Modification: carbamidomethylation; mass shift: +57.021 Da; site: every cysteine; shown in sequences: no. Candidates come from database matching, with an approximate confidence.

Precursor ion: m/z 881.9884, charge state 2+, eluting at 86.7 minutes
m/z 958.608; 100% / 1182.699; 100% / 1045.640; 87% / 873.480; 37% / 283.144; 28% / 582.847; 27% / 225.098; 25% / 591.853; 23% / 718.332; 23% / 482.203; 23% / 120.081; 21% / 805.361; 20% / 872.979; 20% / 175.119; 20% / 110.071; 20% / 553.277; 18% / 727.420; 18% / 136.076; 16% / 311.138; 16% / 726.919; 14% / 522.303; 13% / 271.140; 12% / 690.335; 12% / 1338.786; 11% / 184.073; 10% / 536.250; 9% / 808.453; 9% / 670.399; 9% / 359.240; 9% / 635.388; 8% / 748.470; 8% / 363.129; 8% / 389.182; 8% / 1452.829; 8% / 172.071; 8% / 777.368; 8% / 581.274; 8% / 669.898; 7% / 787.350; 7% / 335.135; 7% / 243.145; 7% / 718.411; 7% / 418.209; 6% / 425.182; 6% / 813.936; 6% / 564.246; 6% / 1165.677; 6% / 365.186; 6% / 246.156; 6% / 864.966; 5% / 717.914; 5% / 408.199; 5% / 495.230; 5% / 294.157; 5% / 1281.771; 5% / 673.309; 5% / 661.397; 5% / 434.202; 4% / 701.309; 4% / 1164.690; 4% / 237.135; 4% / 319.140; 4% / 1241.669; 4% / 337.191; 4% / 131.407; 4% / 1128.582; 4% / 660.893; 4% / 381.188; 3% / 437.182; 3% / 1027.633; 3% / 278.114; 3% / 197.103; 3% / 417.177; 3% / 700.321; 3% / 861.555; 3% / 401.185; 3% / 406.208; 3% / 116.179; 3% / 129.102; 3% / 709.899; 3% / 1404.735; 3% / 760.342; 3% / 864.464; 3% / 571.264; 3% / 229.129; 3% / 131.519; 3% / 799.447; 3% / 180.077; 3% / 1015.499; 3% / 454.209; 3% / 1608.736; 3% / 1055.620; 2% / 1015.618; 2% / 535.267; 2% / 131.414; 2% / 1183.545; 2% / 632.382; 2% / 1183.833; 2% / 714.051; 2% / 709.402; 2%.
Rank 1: FYNGVHSPILLYLAR
Certainty: 0.99
PTMs: none
Formula: C85H127N21O20
Theoretical neutral mass: 1761.9566 Da
Precursor mass error: +3.2 ppm
Share of listed intensity explained: 87%
Bonds covered: 14 of 14
Observed mass: 1761.962 Da
Fragment matches: 110.07: immonium H, 120.08: immonium F, 136.08: immonium Y, 172.07: int. NG, 175.12: y1, 197.10: int. HS-CO, 225.10: int. HS, 229.13: y2-NH3, 237.14: int. VH, 246.16: y2, 271.14: int. NGV, 278.11: int. YN, 283.14: a2, 294.16: int. GVH, 311.14: b2, 335.14: int. YNG, 359.24: y3, 381.19: int. GVHS, 408.20: int. NGVH, 425.18: b3, 434.20: int. YNGV, 454.21: a4, 482.20: b4, 522.30: y4, 553.28: a5, 564.25: b5-NH3, 581.27: b5, 582.85: y10-H2O++, 591.85: y10++, 632.38: y11-H2O++, 635.39: y5, 660.89: y12-H2O++, 661.40: y12-H2O++ M+1, 669.90: y12++, 670.40: y12++ M+1, 690.34: a6, 700.32: b6-H2O, 701.31: b6-NH3, 717.91: y13-H2O++, 718.33: b6, 718.41: y13-NH3++, 726.92: y13++, 727.42: y13++ M+1, 748.47: y6, 777.37: a7, 787.35: b7-H2O, 799.45: y14-H2O++, 805.36: b7, 808.45: y14++, 861.56: y7, 872.98: parent-H2O++, 873.48: parent-NH3++, 958.61: y8, 1015.50: b9, 1027.63: y9-H2O, 1045.64: y9, 1128.58: b10, 1164.69: y10-H2O, 1165.68: y10-NH3, 1182.70: y10, 1241.67: b11, 1281.77: y11, 1338.79: y12, 1404.74: b12, 1452.83: y13

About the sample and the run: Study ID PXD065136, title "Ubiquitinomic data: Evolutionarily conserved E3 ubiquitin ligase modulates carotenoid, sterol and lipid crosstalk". Material from Phaffia rhodozyma was analysed. Sample conditions: strain: CBS 6938; genotype: wild type; material: cells; time: 12 h culture; extract: K-ε-GG ubiquitin remnant peptide enrichment. The protease here was trypsin. Instrument = Q Exactive HF-X; fragmentation = HCD.